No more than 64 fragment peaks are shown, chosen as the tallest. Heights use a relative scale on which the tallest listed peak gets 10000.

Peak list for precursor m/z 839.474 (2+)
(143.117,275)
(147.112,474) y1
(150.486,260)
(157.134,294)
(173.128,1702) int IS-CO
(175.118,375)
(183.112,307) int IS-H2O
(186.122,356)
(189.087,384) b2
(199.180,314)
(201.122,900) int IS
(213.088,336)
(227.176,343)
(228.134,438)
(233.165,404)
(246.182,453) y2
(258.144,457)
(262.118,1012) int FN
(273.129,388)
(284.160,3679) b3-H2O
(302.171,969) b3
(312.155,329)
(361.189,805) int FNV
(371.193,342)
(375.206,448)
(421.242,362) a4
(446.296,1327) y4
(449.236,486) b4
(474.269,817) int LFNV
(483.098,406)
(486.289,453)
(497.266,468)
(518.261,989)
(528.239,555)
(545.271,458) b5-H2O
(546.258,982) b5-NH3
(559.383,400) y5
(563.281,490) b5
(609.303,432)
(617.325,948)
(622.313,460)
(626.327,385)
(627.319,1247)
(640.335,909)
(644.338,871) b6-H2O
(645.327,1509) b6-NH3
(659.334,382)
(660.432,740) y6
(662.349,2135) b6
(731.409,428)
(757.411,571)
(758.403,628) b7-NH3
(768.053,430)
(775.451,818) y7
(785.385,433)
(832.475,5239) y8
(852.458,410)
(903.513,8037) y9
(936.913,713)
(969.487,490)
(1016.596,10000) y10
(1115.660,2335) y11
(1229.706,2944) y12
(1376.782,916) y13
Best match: STLFNVIAGDTISIVK (prob. 0.99)
Monoisotopic mass: 1676.9349 Da
Bonds covered: 13 of 15
Stretches of unproven order: S1-T2, S13-I14

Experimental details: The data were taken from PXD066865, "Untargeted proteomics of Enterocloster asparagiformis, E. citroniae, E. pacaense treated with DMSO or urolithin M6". Anaerobic cultures treated 4 h with 50 µM urolithin M6 or DMSO; cells pelleted, PBS-washed, sonicated in Tris/NaCl lysis buffer with protease inhibitors; soluble proteins analysed by untargeted LC-MS/MS on an Orbitrap Fusion. Sample conditions: material: cell lysate; treatment: vehicle (DMSO); time: 4 h. Protease: trypsin. Acquired on Orbitrap Fusion.